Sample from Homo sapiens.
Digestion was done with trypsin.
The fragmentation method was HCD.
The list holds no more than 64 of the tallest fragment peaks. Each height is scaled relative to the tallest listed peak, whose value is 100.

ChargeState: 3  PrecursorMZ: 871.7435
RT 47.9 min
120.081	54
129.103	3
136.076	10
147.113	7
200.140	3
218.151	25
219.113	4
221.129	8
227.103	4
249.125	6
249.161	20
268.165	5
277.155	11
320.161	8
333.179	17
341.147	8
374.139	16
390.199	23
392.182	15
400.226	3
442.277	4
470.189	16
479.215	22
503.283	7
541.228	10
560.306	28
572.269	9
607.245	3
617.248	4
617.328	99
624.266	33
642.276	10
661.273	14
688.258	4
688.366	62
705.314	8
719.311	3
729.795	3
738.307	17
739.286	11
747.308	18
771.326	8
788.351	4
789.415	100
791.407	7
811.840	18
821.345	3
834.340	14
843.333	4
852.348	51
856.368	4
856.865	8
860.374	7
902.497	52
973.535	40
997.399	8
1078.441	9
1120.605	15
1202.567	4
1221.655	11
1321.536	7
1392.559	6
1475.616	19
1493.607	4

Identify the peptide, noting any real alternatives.
IYDSPEM(+15.99)PENEATFAITAGGIGDAK (confidence 0.99)

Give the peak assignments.
| m/z | ion |
|---|---|
| 120.081 | immonium F |
| 129.103 | y1-H2O |
| 136.076 | immonium Y |
| 147.113 | y1 |
| 200.140 | y2-H2O |
| 218.151 | y2 |
| 219.113 | internal FA |
| 221.129 | internal TF-CO |
| 227.103 | internal PE |
| 249.125 | internal TF |
| 249.161 | a2 |
| 277.155 | b2 |
| 320.161 | internal ATF |
| 333.179 | y3 |
| 341.147 | internal PEN |
| 374.139 | internal PEM(+15.99) |
| 390.199 | y4 |
| 392.182 | b3 |
| 470.189 | internal PENE |
| 479.215 | b4 |
| 503.283 | y5 |
| 541.228 | internal PENEA |
| 560.306 | y6 |
| 617.328 | y7 |
| 642.276 | internal PENEAT |
| 688.366 | y8 |
| 705.314 | b6 |
| 788.351 | b7-CH4SO |
| 789.415 | y9 |
| 834.340 | b7-H2O |
| 852.348 | b7 |
| 902.497 | y10 |
| 973.535 | y11 |
| 1078.441 | b9 |
| 1120.605 | y12 |
| 1221.655 | y13 |
| 1321.536 | b11 |
| 1392.559 | b12 |
| 1475.616 | b13-H2O |
| 1493.607 | b13 |